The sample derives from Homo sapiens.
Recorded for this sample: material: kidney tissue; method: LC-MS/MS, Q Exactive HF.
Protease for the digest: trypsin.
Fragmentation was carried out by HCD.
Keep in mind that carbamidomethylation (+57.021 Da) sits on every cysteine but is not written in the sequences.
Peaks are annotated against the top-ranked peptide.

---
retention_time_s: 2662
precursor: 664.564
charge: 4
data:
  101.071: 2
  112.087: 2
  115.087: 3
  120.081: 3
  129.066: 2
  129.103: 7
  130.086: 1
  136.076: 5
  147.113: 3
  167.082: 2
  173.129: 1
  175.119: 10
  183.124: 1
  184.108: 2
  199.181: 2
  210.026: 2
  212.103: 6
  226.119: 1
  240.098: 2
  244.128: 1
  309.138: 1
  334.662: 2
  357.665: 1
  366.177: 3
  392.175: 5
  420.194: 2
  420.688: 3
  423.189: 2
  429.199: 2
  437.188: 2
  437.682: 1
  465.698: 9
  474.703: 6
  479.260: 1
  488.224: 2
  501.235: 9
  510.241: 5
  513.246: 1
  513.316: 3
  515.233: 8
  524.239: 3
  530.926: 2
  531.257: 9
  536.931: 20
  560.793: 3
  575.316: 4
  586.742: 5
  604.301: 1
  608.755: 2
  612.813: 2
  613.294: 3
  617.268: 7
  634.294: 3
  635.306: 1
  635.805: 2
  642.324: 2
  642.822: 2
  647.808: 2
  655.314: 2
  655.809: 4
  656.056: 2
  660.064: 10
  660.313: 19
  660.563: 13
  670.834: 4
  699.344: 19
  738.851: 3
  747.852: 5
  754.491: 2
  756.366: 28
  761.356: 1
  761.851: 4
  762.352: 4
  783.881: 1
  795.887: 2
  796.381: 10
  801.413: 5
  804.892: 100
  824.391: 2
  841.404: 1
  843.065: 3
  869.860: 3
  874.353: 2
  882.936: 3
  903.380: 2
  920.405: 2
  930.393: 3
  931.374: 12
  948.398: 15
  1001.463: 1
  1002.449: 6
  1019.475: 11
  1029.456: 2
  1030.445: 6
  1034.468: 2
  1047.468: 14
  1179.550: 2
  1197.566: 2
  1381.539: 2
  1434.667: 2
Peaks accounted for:
mz,ion
804.892,y14(2+)
756.366,y13(2+)
536.931,y14(3+)
660.313,parent-NH3(4+)
699.344,y12(2+)
948.398,b8
1047.468,b9
660.563,parent-NH3(4+) 13C
931.374,b8-NH3
1019.475,a9
175.119,y1
660.064,parent-H2O(4+)
796.381,y14-NH3(2+)
465.698,b8-H2O(2+)
515.233,b9-H2O(2+)
617.268,b5-NH3
1030.445,b9-NH3
212.103,int PN
474.703,b8(2+)
136.076,imm Y
747.852,y13-NH3(2+)
801.413,y7
670.834,y11(2+)
575.316,y5
882.936,y16(2+)
560.793,y9(2+)
843.065,y22(3+)
930.393,b8-H2O
634.294,b5
366.177,b6(2+)
524.239,b9(2+)
1029.456,b9-H2O
488.224,b4-NH3
437.188,b7-H2O(2+)
795.887,y14-H2O(2+)
642.822,y10(2+) 13C
101.071,a1
112.087,imm R-NH3
920.405,a8
642.324,y10(2+)
874.353,b7-NH3
184.108,int PN-CO
357.665,b6-NH3(2+)
437.682,b7-NH3(2+)
479.260,y8(2+)
309.138,b5-NH3(2+)
Hits: {"QGYREPCGVPNGGYYRPEGTLER": "99%"}
Modified residues: only the fixed ones | Chemical formula: C114H171N35O37S | Cleavages seen: 15 of 22 | Protein: Tensin-2 (TNS2, Q63HR2) | Protein positions: 596-618 | Order not shown by the fragments: G2-E5, P17-E18, G19-E22